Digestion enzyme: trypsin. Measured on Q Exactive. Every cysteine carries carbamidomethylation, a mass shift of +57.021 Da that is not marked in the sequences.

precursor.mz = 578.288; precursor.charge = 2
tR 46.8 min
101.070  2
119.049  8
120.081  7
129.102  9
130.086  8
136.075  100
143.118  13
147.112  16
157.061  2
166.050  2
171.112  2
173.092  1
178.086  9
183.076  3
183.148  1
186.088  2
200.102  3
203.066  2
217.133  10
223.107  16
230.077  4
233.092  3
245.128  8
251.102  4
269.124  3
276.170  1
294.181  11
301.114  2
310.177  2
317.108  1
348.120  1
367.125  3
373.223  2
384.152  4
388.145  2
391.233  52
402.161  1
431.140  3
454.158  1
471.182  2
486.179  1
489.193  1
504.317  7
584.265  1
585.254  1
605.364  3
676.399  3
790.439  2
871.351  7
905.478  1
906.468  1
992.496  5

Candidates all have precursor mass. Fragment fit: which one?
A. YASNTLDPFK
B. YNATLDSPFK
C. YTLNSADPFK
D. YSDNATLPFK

Answer D: YSDNATLPFK.

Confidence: confident
Fragment assignments:
120.081: Imm-F
129.102: y(1)-H2O
130.086: y(1)-NH3
136.075: Imm-Y
147.112: y(1)
173.092: int(AT)
186.088: int(NA)
203.066: int(SD)
217.133: int(PF-CO)
223.107: a(2)
230.077: int(DN)
233.092: b(2)-H2O
245.128: int(PF)
251.102: b(2)
276.170: y(2)-H2O
294.181: y(2)
301.114: int(DNA)
317.108: int(SDN)
348.120: b(3)-H2O
373.223: y(3)-H2O
388.145: int(SDNA)
391.233: y(3)
402.161: int(DNAT)
504.317: y(4)
605.364: y(5)
676.399: y(6)
790.439: y(7)
905.478: y(8)
992.496: y(9)